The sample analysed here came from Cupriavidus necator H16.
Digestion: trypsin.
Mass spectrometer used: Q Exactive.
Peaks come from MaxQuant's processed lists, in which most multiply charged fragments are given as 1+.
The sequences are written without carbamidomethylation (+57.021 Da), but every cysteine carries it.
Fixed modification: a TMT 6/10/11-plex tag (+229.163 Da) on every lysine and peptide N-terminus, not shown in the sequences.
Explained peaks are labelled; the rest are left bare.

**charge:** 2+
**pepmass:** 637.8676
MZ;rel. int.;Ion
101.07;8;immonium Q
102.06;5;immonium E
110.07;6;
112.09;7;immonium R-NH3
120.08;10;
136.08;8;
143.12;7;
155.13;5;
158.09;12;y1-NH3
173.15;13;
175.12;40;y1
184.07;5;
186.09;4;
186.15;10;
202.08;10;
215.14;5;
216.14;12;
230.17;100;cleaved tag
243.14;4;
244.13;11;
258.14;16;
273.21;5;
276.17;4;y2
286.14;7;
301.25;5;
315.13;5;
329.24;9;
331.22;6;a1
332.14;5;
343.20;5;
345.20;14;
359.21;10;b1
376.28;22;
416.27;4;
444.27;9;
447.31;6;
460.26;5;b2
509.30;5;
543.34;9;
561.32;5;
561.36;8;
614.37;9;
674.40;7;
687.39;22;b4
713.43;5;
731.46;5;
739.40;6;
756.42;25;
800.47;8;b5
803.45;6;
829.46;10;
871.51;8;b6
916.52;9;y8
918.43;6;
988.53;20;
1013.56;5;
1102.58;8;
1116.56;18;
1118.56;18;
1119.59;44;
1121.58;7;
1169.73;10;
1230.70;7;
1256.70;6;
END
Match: ETLNLAQTR - very strong, 99%
Precursor mass error: +1.1 ppm
Bonds covered: 7 of 8
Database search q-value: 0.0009
Cleavage: one end was not made by the enzyme
Residues the ladder does not order: L3-N4